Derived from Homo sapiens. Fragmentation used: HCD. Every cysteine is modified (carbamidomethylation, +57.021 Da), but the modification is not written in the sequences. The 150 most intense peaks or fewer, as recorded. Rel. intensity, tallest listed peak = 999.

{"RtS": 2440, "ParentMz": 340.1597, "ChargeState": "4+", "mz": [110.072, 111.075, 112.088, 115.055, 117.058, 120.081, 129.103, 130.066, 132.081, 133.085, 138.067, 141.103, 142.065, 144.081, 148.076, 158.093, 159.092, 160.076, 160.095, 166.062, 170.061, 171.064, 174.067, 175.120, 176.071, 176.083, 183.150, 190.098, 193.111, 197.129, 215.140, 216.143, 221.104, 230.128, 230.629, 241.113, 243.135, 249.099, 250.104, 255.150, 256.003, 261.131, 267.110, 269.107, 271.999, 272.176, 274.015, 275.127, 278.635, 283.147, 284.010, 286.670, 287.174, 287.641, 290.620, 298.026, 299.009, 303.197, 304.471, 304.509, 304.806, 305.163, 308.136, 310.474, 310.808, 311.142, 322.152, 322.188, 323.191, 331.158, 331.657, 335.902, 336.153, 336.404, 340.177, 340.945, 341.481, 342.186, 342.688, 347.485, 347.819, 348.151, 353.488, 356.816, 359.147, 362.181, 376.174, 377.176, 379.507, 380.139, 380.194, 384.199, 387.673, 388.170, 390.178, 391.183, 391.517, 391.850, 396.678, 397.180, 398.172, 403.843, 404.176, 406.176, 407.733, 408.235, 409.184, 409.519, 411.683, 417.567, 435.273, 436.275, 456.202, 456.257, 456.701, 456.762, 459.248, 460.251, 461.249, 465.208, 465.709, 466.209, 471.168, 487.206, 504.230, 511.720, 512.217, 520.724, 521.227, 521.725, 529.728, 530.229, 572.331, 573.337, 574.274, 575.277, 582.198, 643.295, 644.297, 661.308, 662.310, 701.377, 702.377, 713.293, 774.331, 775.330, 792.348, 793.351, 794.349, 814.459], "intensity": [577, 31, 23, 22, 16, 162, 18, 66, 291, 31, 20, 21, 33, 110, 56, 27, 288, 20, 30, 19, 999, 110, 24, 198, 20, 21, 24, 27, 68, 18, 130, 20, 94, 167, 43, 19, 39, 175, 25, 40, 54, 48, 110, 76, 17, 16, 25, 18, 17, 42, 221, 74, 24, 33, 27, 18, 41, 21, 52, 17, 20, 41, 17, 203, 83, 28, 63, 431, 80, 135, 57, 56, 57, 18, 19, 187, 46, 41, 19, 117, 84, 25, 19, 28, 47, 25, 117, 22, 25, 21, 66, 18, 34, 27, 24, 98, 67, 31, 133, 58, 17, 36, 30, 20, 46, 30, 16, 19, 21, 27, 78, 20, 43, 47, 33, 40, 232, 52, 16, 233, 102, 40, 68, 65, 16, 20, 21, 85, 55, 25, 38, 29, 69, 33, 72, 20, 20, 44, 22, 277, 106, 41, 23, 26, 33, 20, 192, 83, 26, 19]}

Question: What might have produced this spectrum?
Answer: WLEHMSDHFR
Assignment confidence: 99%
Also possible: none in contention

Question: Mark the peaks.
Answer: {"110.072": "immonium H", "111.075": "immonium H 13C", "112.088": "immonium R-17", "120.081": "immonium F", "158.093": "y1-17", "159.092": "immonium W", "160.095": "immonium W 13C", "175.120": "y1", "215.140": "int LE-28", "216.143": "int LE-28 13C", "221.104": "y5(3+)", "230.128": "y3(2+)", "230.629": "y3(2+) 13C", "241.113": "int HM-28", "243.135": "int LE", "249.099": "int EH-18", "250.104": "int EH-18 13C", "267.110": "int EH", "269.107": "int HM", "272.176": "a2", "278.635": "y4-18(2+)", "287.641": "y4(2+)", "305.163": "y2-17", "310.474": "y7(3+)", "310.808": "y7(3+) 13C", "311.142": "y7(3+) 13C2", "322.152": "y5-18(2+)", "322.188": "y2", "323.191": "y2 13C", "331.158": "y5(2+)", "331.657": "y5(2+) 13C", "335.902": "p-17(4+)", "336.153": "p-17(4+) 13C", "336.404": "p-17(4+) 13C2", "353.488": "y8(3+)", "362.181": "int LEH-18", "380.194": "int LEH", "387.673": "y6-18(2+)", "391.183": "y9(3+)", "391.517": "y9(3+) 13C", "391.850": "y9(3+) 13C2", "396.678": "y6(2+)", "397.180": "y6(2+) 13C", "456.202": "y7-18(2+)", "456.701": "y7-18(2+) 13C", "459.248": "y3", "460.251": "y3 13C", "465.208": "y7(2+)", "465.709": "y7(2+) 13C", "466.209": "y7(2+) 13C2", "471.168": "int HMSD", "520.724": "y8-18(2+)", "521.227": "y8-18(2+) 13C", "521.725": "y8-18(2+) 13C2", "529.728": "y8(2+)", "530.229": "y8(2+) 13C", "574.274": "y4", "575.277": "y4 13C", "643.295": "y5-18", "644.297": "y5-18 13C", "661.308": "y5", "662.310": "y5 13C", "774.331": "y6-18", "775.330": "y6-18 13C", "792.348": "y6", "793.351": "y6 13C", "794.349": "y6 13C2"}

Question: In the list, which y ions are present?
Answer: y1, y2, y3, y4, y5, y6, y7, y8 and y9.